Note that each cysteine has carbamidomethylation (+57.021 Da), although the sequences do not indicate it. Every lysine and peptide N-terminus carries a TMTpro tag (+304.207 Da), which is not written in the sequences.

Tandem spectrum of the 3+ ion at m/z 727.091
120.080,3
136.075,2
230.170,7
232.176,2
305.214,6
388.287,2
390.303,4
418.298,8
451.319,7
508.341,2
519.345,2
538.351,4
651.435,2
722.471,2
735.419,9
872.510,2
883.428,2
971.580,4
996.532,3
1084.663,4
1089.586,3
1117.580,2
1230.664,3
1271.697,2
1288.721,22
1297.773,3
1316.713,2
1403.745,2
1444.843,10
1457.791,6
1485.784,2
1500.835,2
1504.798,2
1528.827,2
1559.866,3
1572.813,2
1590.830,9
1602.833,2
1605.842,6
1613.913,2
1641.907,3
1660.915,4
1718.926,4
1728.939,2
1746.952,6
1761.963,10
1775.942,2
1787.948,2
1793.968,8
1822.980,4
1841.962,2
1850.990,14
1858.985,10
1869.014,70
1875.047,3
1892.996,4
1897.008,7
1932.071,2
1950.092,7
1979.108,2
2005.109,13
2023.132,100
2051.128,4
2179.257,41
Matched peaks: -
Shortlist: no reliable match

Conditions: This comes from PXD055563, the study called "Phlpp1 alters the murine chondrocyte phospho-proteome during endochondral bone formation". Source species: Mus musculus. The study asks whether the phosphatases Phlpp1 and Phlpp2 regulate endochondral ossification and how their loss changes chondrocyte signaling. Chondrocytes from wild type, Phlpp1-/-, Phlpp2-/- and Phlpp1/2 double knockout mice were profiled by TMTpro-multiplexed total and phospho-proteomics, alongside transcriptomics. Sample conditions: material: chondrocytes; extract: total protein (unenriched); fraction: 11. Peptides were produced with trypsin as the protease. Spectrometer: Orbitrap Fusion Lumos.